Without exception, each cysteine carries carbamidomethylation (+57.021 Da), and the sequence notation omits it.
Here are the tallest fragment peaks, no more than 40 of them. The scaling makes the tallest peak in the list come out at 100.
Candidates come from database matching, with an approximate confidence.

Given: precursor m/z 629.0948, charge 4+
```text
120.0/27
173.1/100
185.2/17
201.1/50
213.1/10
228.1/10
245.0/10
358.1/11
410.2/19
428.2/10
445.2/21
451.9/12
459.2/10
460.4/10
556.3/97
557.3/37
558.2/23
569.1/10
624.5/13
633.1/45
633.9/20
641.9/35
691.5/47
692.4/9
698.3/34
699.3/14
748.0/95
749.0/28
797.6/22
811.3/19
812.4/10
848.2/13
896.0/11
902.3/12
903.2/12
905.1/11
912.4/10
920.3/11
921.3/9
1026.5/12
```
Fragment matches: immonium F = 120.0 | a2 = 173.1 | b2 = 201.1 | b7++ = 410.2 | y12+++ = 428.2 | b4 = 445.2 | y4 = 459.2 | y5 = 556.3 | y5 isotope = 557.3 | y12++ = 641.9 | y13++ = 691.5 | y7 = 698.3 | y7 isotope = 699.3 | y14++ = 748.0 | y15++ = 797.6 | y8 = 811.3 | y8 isotope = 812.4 | y16++ = 848.2 | y17-H2O++ = 896.0 | b8-H2O = 902.3 | y17++ = 905.1 | y9 = 912.4 | b8 = 920.3 | y10 = 1026.5
Sequence: SLEDIFNTVLVQQNTLAAPPSKK, 0.99
PTMs: none | Molecular formula: C112H185N29O36 | Error: -1.4 ppm | Intensity explained: 74% | Bond coverage: 14 of 22 | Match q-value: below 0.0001 | Taxon: Drosophila melanogaster

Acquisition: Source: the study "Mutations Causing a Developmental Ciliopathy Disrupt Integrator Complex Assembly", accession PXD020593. The study's record names Drosophila melanogaster and Homo sapiens. The study identifies INTS13 germline variants in families with an oral-facial-digital ciliopathy and tests how they affect Integrator complex assembly. These runs are affinity pull-downs from nuclear extracts of S2 cells expressing tagged wild-type INTS13, the two patient-derived INTS13 variants, or INTS15, compared with control pull-downs, to identify co-purifying Integrator subunits. Proteins were cut into peptides with trypsin. Measured on Orbitrap Fusion. Low-resolution MS/MS; allow 0.5 m/z on fragment masses.